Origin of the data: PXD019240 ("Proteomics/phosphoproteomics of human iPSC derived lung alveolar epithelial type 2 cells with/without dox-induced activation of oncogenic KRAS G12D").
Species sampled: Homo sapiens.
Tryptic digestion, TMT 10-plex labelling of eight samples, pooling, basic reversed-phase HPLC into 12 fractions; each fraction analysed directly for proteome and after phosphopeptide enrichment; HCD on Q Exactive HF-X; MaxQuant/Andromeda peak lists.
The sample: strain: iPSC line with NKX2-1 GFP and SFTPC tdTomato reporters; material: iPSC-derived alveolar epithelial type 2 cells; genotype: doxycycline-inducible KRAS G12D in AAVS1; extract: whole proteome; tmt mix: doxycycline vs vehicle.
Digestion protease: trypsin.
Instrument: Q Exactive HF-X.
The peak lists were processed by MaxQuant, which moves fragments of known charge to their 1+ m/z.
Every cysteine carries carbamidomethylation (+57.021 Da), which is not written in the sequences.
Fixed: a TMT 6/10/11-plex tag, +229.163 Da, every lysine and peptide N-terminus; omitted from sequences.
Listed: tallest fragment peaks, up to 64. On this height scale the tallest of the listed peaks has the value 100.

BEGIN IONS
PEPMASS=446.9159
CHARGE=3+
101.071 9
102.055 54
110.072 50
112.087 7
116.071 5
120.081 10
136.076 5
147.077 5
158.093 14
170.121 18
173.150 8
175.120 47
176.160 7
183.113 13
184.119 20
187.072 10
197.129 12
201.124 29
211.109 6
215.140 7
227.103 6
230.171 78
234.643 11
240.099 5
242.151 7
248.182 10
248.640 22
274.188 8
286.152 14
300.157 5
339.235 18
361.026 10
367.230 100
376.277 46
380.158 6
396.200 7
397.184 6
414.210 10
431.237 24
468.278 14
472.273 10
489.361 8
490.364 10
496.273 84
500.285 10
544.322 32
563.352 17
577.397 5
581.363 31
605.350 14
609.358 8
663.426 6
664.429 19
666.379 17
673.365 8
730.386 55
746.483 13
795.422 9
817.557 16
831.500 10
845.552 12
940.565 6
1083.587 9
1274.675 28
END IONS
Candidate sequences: {"HEIGELQQR": 0.99}
Modified residues: only the fixed ones
Matched intensity: 63%
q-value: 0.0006
Protein's organism: Homo sapiens
Measured neutral mass: 1337.726 Da
Labelled peaks: [(101.07, "Q immonium"), (102.06, "E immonium"), (110.07, "H immonium"), (112.09, "R-NH3 immonium"), (158.09, "y1-NH3"), (175.12, "y1"), (184.12, "b1^2"), (187.07, "internal-GE"), (230.17, "intact tag"), (242.15, "internal-LQ"), (248.64, "b2^2"), (286.15, "y2-NH3"), (300.16, "internal-EIG"), (339.24, "a1"), (367.23, "b1"), (414.21, "y3-NH3"), (431.24, "y3"), (468.28, "a2"), (496.27, "b2"), (544.32, "y4"), (581.36, "a3"), (609.36, "b3"), (666.38, "b4"), (673.37, "y5"), (730.39, "y6"), (795.42, "b5")]